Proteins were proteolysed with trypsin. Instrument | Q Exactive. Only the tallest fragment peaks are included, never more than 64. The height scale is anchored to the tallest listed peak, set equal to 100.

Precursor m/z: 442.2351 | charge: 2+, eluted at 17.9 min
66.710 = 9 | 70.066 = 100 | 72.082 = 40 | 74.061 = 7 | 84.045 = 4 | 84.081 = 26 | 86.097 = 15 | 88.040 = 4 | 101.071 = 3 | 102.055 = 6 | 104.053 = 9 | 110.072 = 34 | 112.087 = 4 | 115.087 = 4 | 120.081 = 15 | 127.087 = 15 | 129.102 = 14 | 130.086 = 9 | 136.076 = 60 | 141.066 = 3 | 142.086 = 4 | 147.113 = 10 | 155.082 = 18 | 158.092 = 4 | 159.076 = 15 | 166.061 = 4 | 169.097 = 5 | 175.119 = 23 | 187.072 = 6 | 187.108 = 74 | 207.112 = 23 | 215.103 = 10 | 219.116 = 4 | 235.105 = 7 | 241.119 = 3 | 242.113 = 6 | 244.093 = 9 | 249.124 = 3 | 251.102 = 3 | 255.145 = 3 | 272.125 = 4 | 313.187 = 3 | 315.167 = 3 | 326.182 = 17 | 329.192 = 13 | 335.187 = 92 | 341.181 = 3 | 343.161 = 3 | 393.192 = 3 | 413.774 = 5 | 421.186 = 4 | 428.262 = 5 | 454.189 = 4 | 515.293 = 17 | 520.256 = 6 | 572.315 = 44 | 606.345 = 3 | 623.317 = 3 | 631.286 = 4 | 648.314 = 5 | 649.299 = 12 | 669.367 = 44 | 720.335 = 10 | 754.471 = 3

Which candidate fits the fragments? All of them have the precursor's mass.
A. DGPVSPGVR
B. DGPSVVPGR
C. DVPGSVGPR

It's C: DVPGSVGPR. Ion matches (b and y): 3 for A, 3 for B and 8 for C.

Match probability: 0.99
Labelled peaks: 70.066 -> Imm-P, 335.187 -> y(7)^2, 187.108 -> a(2), 572.315 -> y(6), 669.367 -> y(7), 72.082 -> Imm-V, 175.119 -> y(1), 155.082 -> int. PG, 515.293 -> y(5), 326.182 -> y(7)-H2O^2, 127.087 -> int. PG-CO, 329.192 -> y(3), 215.103 -> b(2), 242.113 -> int. PGS, 428.262 -> y(4), 112.087 -> Imm-R-NH3, 88.040 -> a(1), 158.092 -> y(1)-NH3, 255.145 -> y(2)-NH3, 341.181 -> int. VPGS